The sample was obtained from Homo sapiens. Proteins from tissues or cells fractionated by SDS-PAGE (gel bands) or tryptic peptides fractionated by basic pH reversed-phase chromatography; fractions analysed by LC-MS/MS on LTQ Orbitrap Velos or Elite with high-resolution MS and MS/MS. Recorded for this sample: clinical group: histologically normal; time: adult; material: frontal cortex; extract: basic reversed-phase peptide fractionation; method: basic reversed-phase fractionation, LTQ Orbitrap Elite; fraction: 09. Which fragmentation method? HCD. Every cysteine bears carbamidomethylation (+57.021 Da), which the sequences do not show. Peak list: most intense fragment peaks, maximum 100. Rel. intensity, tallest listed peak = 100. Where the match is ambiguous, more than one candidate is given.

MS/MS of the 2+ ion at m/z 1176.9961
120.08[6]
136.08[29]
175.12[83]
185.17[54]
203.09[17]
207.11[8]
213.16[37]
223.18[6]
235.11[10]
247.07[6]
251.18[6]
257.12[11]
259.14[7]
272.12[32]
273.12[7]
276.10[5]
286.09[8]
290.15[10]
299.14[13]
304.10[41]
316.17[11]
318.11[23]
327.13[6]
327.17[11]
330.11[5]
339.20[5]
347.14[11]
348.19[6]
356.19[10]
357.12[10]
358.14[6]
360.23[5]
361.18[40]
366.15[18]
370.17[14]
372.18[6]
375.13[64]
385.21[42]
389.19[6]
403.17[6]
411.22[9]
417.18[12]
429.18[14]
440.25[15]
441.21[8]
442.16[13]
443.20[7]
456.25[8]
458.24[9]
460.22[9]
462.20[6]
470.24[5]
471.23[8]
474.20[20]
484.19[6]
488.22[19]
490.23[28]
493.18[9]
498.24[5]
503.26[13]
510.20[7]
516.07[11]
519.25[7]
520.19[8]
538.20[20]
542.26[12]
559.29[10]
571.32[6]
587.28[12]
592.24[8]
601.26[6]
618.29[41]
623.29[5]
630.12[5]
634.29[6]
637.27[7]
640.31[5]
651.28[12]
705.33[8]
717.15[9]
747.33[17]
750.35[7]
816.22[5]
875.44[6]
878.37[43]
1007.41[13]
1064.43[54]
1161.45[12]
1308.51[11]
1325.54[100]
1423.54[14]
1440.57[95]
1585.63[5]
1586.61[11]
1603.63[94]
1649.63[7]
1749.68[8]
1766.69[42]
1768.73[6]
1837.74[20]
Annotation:
ion	m/z
y1	175.12
y2	290.15
y3	361.18
y4	490.23
y5	618.29
y6	747.33
y7	878.37
y8	1007.41
y9	1064.43
y11	1325.54
y12	1440.57
y13	1603.63
y14	1766.69
y15	1837.74
b2	213.16
b4	385.21
b6	587.28
b7	750.35
y2-NH3	273.12
y5-NH3	601.26
y10-NH3	1161.45
y11-NH3	1308.51
y12-NH3	1423.54
y13-H2O	1585.63
y13-NH3	1586.61
y14-NH3	1749.68
b5-H2O	498.24
a2	185.17
a6	559.29
int. MA	203.09
int. AY-CO	207.11
int. AY	235.11
int. DM	247.07
int. VGD	272.12
int. YY-CO	299.14
int. GDM	304.10
int. DMA	318.11
int. YY	327.13
int. MAY	366.15
int. GDMA	375.13
int. VGDM	403.17
int. YYD	442.16
F immonium	120.08
Y immonium	136.08
Rank 1: LVGDMAYYDFNGEMEQEADR (very high)
Molecular formula: C100H145N25O37S2
Theoretical neutral mass: 2351.9675 Da
Explained intensity: 71%
Backbone bonds with an ion: 16 of 19
Protein: Beta-adducin (ADD2, P35612)
Protein positions: 252-271
Observed mass: 2351.978 Da
Stretches of unproven order: L1-V2, G3-D4, F10-N11